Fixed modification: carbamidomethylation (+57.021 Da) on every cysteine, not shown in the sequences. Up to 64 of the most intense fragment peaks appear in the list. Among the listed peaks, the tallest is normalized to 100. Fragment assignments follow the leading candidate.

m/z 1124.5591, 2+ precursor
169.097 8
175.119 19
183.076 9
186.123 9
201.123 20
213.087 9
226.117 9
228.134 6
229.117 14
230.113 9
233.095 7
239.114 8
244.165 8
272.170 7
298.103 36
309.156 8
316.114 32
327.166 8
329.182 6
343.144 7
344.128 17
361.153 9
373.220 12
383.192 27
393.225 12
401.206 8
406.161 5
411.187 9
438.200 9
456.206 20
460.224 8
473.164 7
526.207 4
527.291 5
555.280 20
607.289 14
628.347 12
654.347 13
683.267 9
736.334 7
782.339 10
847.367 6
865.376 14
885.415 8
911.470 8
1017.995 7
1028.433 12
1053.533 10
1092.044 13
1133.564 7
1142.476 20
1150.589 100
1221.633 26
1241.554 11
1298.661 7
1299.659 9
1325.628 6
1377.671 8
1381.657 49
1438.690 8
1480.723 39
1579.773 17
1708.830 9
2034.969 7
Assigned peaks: 175.119 y1 +R; 393.225 y3 +FA; 1053.533 y9; 1150.589 y10 +P; 1221.633 y11 +A; 1381.657 y12 +C; 1480.723 y13 +V; 1579.773 y14 +V; 1708.830 y15 +E; 2034.969 y19; 1017.995 y19^2; 1133.564 y10-17; 186.123 a2; 226.117 internal PAG; 230.113 internal AGT; 327.166 internal PAGT; 456.206 internal PAGTE; 555.280 internal PAGTEV
Top candidate: NVPAGTEVVCAPPTAYIDFAR
Conf.: 0.99
Elemental formula: C100H154N26O31S; Precursor mass error: +1.9 ppm; Backbone bonds with an ion: 10 of 20; From protein: Triosephosphate isomerase (Tpi1, P17751); Residues: 33-53; Taxon: Mus musculus; Termini: one end was not made by the enzyme; Residues whose order the peaks leave open: N1-V2, P3-T6, P13-D18, F19-A20

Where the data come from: The biological material was derived from Mus musculus. The sample: genotype: wild type. Digest: trypsin. Instrument and fragmentation method: Q Exactive Plus, HCD.